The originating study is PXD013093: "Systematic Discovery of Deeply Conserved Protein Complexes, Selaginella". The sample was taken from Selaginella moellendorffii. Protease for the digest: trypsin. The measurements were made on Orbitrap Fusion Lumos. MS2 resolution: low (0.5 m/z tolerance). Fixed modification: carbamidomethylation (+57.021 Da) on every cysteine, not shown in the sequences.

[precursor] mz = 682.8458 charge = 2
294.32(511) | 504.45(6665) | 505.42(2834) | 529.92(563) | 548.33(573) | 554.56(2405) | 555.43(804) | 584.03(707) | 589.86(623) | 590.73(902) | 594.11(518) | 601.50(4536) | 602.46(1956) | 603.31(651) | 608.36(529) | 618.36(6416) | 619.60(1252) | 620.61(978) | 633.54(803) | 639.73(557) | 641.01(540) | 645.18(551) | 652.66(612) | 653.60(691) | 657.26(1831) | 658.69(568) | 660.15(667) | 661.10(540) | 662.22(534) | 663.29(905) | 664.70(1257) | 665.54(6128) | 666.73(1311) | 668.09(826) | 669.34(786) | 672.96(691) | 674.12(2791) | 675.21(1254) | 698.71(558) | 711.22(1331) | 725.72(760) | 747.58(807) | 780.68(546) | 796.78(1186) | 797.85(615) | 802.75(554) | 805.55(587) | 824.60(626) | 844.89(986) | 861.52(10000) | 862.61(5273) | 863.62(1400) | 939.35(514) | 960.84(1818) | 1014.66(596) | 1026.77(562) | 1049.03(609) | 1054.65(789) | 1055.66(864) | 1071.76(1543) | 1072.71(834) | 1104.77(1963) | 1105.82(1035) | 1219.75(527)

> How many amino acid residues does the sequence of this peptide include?
Length: 12 residues.

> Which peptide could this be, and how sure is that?
YPGSVNQDPIFK
How sure: near certain, 99%

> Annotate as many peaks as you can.
294.32 (y2); 504.45 (y4 or b5); 618.36 (b6); 674.12 (p-H2O(2+)); 747.58 (y6); 861.52 (y7 or b8); 960.84 (y8); 1054.65 (b10-NH3); 1071.76 (b10); 1072.71 (b10 iso1); 1104.77 (y10); 1105.82 (y10 iso1)

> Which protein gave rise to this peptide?
Chlorophyll a-b binding protein, chloroplastic (Lhca4-1, D8QZC1), residues 158 to 169; it is shared, with other genes numbering 1.

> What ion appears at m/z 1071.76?
The signal at m/z 1071.76 corresponds to b10, namely the first 10 residues (YPGSVNQDPI), charge 1+.

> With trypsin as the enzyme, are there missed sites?
Count: 0.

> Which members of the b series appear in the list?
b6 and b10.